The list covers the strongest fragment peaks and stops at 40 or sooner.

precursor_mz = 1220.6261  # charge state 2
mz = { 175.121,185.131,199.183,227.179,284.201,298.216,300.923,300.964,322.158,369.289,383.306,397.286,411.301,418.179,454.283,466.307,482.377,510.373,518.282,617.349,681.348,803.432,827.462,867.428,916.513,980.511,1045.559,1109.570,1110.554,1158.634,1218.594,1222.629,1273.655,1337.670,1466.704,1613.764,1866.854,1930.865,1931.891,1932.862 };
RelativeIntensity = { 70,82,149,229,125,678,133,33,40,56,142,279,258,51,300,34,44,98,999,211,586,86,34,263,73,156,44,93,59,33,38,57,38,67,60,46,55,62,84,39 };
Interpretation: IIALVSDDFEDLELWYPVM[Oxidation]R
Certainty: high
PTMs: oxidation on M19
Monoisotopic mass: 2439.2032 Da
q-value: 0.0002
Observed mass: 2439.238 Da
What each peak is: 175.121: y1, 185.131: internal IA, 199.183: a2, 227.179: b2, 284.201: internal ALV, 298.216: b3, 322.158: y2, 383.306: a4, 397.286: internal IALV, 411.301: b4, 454.283: y4-CH4SO, 482.377: a5, 510.373: b5, 518.282: y4, 617.349: y5-CH4SO, 681.348: y5, 803.432: y6-CH4SO, 827.462: b8, 867.428: y6, 916.513: y7-CH4SO, 980.511: y7, 1045.559: y8-CH4SO, 1109.570: y8, 1218.594: b11, 1222.629: y9, 1337.670: y10, 1466.704: y11, 1930.865: y15

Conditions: Sample details: material: bacterial cells; medium: meat simulation medium; time: exponential growth phase. The peptides result from digestion with trypsin. The peptide ions were fragmented by HCD; the mass spectrometer was Q Exactive HF-X.